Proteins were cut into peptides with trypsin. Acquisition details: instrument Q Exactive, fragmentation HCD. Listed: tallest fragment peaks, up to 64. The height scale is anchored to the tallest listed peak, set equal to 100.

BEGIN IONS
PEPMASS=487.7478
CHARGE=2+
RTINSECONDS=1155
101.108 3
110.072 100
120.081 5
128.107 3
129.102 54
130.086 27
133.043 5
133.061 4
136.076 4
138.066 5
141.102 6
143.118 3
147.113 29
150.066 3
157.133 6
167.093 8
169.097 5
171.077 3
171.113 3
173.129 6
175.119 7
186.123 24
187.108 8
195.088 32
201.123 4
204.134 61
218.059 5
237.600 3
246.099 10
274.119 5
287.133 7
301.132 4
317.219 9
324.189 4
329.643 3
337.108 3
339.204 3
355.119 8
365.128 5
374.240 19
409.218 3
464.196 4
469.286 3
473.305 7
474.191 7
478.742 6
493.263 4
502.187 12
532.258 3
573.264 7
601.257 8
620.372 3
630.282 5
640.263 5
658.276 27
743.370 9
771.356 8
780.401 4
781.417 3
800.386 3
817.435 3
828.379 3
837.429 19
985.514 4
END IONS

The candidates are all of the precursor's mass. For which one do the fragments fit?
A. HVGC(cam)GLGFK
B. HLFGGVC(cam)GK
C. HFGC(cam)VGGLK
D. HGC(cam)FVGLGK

HGC(cam)FVGLGK, option D.

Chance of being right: 99%
Peaks accounted for: y1 147.113; y2 204.134; y3 317.219; y4 374.240; y5 473.305; y6 620.372; y7 780.401; y8 837.429; b2 195.088; b3 355.119; b4 502.187; b5 601.257; b5++ 301.132; b6 658.276; b6++ 329.643; b7 771.356; b8 828.379; y1-H2O 129.102; y1-NH3 130.086; y2-H2O 186.123; y2-NH3 187.108; b3-H2O 337.108; b6-H2O 640.263; a2 167.093; a4 474.191; a5 573.264; a6 630.282; a7 743.370; a8 800.386; precursor-H2O++ 478.742; GL-CO internal 143.118; GL internal 171.113; GC(cam) internal 218.059; GC(cam)F internal 365.128; GC(cam)FV internal 464.196; K immonium 101.108; H immonium 110.072; F immonium 120.081; C(cam) immonium 133.043